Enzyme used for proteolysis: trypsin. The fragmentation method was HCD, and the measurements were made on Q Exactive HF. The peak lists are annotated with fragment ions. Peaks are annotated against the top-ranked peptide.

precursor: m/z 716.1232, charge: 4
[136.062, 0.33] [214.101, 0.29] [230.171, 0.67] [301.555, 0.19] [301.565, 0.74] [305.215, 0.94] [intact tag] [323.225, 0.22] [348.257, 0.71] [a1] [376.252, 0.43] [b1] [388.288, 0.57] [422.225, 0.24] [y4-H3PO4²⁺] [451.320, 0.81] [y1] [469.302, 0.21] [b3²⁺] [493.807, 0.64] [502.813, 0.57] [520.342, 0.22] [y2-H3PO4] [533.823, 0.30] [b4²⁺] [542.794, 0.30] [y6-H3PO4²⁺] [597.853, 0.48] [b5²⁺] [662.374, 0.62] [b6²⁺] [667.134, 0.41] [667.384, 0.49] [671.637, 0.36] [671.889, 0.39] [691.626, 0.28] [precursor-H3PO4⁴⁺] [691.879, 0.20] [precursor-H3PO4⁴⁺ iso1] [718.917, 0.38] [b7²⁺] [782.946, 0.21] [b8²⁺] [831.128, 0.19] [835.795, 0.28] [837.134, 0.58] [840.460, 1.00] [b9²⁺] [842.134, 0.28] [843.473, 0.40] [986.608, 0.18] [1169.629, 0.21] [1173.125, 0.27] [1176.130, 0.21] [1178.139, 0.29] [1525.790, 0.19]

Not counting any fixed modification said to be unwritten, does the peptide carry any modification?
Yes, this peptide carries a TMTpro tag on the N-terminus, a TMTpro tag on K2, phosphorylation on S12, phosphorylation on S14 and a TMTpro tag on K15.

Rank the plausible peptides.
(+304.21)-AK(+304.21)EEQELQDIQS(+79.97)RS(+79.97)K(+304.21) (99%)

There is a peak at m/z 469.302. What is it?
The peak at m/z 469.302 belongs to b3²⁺, i.e. the first 3 residues (AKE), charge 2+.

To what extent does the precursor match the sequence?
Expected m/z 716.1211; deviation +2.9 ppm.